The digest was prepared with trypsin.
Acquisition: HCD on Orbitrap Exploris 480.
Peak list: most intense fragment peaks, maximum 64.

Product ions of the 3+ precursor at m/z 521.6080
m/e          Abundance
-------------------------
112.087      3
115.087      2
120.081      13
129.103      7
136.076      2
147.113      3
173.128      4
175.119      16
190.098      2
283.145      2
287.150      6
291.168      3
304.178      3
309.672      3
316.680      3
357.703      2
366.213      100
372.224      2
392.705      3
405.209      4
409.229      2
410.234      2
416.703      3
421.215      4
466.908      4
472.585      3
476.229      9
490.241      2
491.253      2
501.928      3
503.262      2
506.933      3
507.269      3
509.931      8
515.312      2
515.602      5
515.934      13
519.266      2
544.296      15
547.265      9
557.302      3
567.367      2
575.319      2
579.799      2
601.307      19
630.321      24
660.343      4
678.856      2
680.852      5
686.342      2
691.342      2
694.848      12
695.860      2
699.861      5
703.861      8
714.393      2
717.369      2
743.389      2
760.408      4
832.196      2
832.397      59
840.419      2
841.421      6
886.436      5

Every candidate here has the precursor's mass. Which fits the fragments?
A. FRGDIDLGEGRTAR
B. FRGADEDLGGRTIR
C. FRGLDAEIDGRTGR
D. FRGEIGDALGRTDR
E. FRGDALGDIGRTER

Option E: FRGDALGDIGRTER. Matches (b and y ions) = 6 for A, 5 for B, 5 for C, 6 for D and 15 for E.

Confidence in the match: 99%
Matched peaks:
| m/z | ion |
|---|---|
| 366.213 | y6 2+ |
| 832.397 | b8 |
| 630.321 | b12 2+ |
| 601.307 | y5-NH3 |
| 175.119 | y1 |
| 544.296 | y10 2+ |
| 515.934 | parent-NH3 3+ |
| 120.081 | imm(F) |
| 694.848 | b13 2+ |
| 547.265 | b5 |
| 476.229 | b4 |
| 287.150 | b2-NH3 |
| 515.602 | parent-H2O 3+ |
| 699.861 | y13-NH3 2+ |
| 886.436 | y8-NH3 |
| 405.209 | y3 |
| 660.343 | b6 |
| 112.087 | imm(R-NH3) |
| 304.178 | b2 |
| 416.703 | b8 2+ |
| 472.585 | y13 3+ |
| 309.672 | y5 2+ |
| 717.369 | b7 |
| 579.799 | b11 2+ |
| 357.703 | y6-NH3 2+ |
| 714.393 | y6-NH3 |
| 686.342 | b13-NH3 2+ |
| 519.266 | a5 |